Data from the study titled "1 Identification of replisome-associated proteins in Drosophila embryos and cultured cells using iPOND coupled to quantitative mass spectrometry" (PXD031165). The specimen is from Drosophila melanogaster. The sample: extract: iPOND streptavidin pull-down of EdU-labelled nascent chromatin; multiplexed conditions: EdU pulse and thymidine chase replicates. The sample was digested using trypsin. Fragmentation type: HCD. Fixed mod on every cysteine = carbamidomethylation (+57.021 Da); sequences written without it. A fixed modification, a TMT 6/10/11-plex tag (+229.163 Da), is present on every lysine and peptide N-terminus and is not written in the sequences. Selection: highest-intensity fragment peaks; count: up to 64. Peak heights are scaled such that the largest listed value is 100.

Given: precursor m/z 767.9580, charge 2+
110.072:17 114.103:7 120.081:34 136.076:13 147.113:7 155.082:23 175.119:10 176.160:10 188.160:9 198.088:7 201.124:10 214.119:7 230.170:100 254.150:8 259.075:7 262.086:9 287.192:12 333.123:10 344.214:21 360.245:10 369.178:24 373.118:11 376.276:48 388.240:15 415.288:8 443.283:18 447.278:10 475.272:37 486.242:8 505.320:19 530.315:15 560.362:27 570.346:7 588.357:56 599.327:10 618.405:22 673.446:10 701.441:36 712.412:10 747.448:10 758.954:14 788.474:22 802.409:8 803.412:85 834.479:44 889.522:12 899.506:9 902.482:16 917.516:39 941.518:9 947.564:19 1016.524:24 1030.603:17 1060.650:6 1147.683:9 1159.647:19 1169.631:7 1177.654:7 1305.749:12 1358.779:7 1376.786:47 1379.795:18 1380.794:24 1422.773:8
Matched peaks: cleaved tag at 230.170, b(1) at 287.192, a(2) at 360.245, y(1) at 376.276, b(2) at 388.240, a(3) at 447.278, b(3) at 475.272, y(2) at 505.320, a(4) at 560.362, b(4)-H2O at 570.346, b(4) at 588.357, y(3) at 618.405, a(5) at 673.446, b(5) at 701.441, y(4) at 747.448, precursor-H2O++ at 758.954, b(6) at 788.474, y(5) at 834.479, a(7) at 889.522, b(7)-H2O at 899.506, b(7) at 917.516, y(6) at 947.564, b(8) at 1030.603, y(7) at 1060.650, y(8) at 1147.683, b(9) at 1159.647
Assignment: GTSLISELEK
Estimated confidence: 99%
Chemical formula: C62[13C]8H121N13[15N]2O22; Theoretical neutral mass: 1533.9020 Da; Error: -0.3 ppm; From protein: RH49330p (Sccpdh2, Q9VG81); Taxon: Drosophila melanogaster; Stretches of unproven order: none